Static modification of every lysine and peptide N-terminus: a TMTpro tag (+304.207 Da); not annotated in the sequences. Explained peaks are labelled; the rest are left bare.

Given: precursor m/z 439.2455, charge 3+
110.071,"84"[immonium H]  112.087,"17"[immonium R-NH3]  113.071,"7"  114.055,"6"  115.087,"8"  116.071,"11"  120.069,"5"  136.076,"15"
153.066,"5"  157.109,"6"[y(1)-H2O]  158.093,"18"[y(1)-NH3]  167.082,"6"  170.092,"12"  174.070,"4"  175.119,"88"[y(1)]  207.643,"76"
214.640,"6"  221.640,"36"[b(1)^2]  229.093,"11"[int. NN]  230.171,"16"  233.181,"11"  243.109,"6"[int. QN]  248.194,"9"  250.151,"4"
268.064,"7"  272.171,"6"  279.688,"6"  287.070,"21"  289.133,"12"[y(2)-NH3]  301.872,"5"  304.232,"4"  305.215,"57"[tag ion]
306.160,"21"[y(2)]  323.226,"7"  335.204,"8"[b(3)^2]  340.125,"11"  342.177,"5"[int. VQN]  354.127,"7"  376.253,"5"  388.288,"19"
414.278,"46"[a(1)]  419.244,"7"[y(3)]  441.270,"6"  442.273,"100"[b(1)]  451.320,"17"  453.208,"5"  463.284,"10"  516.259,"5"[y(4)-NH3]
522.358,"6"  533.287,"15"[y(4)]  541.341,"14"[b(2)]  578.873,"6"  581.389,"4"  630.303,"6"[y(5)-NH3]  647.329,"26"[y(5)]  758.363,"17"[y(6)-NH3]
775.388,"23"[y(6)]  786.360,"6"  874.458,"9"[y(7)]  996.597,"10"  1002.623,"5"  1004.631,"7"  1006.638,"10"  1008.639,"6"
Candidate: HVQNNLMR
Reliability: 0.99
Elemental formula: C49[13C]7H95N17[15N]2O15S
Monoisotopic mass: 1314.7151 Da
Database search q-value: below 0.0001
Precursor neutral mass: 1314.715 Da
Order taken from the database: none

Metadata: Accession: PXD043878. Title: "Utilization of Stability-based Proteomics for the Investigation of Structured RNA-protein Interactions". Biological source: Homo sapiens. Sample conditions: strain: LNCaP; material: nuclear lysate. The proteins had been digested by trypsin. The spectra come from Orbitrap Exploris 480, and fragmentation was by HCD.